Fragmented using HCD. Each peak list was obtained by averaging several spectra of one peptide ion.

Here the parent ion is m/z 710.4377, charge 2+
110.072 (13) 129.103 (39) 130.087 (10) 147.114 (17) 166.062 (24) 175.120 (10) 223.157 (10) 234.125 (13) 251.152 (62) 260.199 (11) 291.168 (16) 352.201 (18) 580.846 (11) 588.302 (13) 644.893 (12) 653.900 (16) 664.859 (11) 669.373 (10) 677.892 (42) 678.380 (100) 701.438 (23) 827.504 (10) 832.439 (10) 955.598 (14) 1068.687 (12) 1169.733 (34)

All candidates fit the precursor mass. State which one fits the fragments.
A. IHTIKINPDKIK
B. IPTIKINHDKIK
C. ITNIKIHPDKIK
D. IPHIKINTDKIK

Choose A, IHTIKINPDKIK. Match counts for b and y ions: 10 for A, 4 for B, 4 for C and 4 for D.

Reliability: confident, 99%
What each peak is: [(110.072, "imm H"), (129.103, "y1-18"), (130.087, "y1-17"), (147.114, "y1"), (223.157, "a2"), (251.152, "b2"), (260.199, "y2"), (352.201, "b3"), (580.846, "b10^2"), (644.893, "y11-18^2"), (653.900, "y11^2"), (701.438, "precursor-18^2"), (827.504, "y7"), (955.598, "y8"), (1068.687, "y9"), (1169.733, "y10")]